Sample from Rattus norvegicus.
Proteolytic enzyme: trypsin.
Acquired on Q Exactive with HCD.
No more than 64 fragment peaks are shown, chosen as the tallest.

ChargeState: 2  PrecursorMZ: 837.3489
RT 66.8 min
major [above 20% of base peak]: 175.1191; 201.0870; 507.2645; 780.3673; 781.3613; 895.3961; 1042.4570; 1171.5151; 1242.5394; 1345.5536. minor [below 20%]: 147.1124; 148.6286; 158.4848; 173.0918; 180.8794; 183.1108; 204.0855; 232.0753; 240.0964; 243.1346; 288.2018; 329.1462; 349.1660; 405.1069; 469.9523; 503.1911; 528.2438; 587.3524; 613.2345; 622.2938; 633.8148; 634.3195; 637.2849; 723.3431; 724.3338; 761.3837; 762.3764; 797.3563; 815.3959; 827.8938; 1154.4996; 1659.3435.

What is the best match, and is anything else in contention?
1) AEQCAEFDGTDFQGR (secure, 99%)

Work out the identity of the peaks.
a2+	173.0918
y1+	175.1191
b2+	201.0870
internal-QC	232.0753
b3+	329.1462
b5+	503.1911
y4+	507.2645
y5+	622.2938
y6+	723.3431
y7+	780.3673
y8+	895.3961
y9+	1042.4570
y10+	1171.5151
y11+	1242.5394
y12+	1345.5536

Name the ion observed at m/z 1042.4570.
m/z 1042.4570 is due to y9+, that is, the last 9 residues (FDGTDFQGR), charge 1+.

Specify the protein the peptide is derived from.
Papilin, proteoglycan-like sulfated glycoprotein (Papln, D3ZD40), residues 143 to 157.

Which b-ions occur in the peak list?
b2, b3 and b5.

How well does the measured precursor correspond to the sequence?
The calculated m/z comes out at 837.3467, for an error of +2.7 ppm.